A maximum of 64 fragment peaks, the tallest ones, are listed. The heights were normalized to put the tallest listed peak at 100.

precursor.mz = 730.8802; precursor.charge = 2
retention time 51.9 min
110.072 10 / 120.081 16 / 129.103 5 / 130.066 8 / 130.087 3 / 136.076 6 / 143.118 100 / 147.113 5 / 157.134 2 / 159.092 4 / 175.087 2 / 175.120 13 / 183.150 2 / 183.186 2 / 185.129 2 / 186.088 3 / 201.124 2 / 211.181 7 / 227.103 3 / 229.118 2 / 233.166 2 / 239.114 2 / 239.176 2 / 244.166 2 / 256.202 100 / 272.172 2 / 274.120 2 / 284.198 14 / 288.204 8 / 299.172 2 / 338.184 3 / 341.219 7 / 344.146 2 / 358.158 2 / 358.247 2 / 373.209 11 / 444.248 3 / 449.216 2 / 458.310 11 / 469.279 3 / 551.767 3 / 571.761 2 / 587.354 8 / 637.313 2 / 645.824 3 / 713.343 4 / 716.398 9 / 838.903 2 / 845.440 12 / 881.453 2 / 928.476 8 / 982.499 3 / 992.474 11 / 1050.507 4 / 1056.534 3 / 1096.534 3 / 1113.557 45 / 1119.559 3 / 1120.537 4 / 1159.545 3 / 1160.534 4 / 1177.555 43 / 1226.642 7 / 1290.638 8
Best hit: [Carbamidomethyl]-LLGQM[Oxidation]EEEGILR (75%)
Observed mass: 1459.746 Da
Peak labels:
110.072 10 ? / 120.081 16 ? / 129.103 5 ? / 130.066 8 ? / 130.087 3 ? / 136.076 6 ? / 143.118 100 a1 / 147.113 5 ? / 157.134 2 ? / 159.092 4 ? / 175.087 2 ? / 175.120 13 y1 / 183.150 2 ? / 183.186 2 ? / 185.129 2 ? / 186.088 3 int GQ / 201.124 2 ? / 211.181 7 ? / 227.103 3 ? / 229.118 2 ? / 233.166 2 ? / 239.114 2 ? / 239.176 2 ? / 244.166 2 ? / 256.202 100 a2 / 272.172 2 ? / 274.120 2 ? / 284.198 14 b2 / 288.204 8 y2 / 299.172 2 int LGQ / 338.184 3 ? / 341.219 7 b3 / 344.146 2 ? / 358.158 2 ? / 358.247 2 ? / 373.209 11 ? / 444.248 3 ? / 449.216 2 ? / 458.310 11 y4 / 469.279 3 b4 / 551.767 3 y9-H2O^2 / 571.761 2 ? / 587.354 8 y5 / 637.313 2 y11-NH3^2 / 645.824 3 y11^2 / 713.343 4 ? / 716.398 9 y6 / 838.903 2 ? / 845.440 12 y7 / 881.453 2 ? / 928.476 8 y8-CH4SO / 982.499 3 ? / 992.474 11 y8 / 1050.507 4 ? / 1056.534 3 y9-CH4SO / 1096.534 3 ? / 1113.557 45 y10-CH4SO / 1119.559 3 ? / 1120.537 4 y9 / 1159.545 3 y10-H2O / 1160.534 4 y10-NH3 / 1177.555 43 y10 / 1226.642 7 y11-CH4SO / 1290.638 8 y11

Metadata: The sample originates from Homo sapiens. Cleaved with trypsin. Tandem mass spectra were obtained on Q Exactive by means of HCD fragmentation.